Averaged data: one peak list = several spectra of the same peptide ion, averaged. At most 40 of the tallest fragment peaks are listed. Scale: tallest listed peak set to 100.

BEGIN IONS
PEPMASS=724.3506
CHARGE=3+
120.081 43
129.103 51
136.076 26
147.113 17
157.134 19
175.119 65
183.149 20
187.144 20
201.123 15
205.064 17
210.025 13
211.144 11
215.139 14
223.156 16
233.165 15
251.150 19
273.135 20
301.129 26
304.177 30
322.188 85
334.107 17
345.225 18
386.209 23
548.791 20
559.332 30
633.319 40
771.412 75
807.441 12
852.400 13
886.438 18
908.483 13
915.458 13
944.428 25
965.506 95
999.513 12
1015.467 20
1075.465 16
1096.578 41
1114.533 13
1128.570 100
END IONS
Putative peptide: FIGHTMADAMPLDPDKNAAR
P(correct): 90%
Other possibilities: -
Chemical formula: C93H147N27O29S2
Explained intensity: 33%
Backbone bonds with an ion: 7 of 19
Protein: Lipid-A-disaccharide synthase (lpxB, P10441)
Residues: 163-182
Explained peaks:
imm F	120.081
y1	175.119
a2	233.165
y7++	386.209
y10++	548.791
y5	559.332
y7	771.412
y8	886.438
b9	944.428
y9	999.513
b10	1075.465
y10	1096.578

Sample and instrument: The sample was prepared from Escherichia coli. Fragmentation technique: HCD.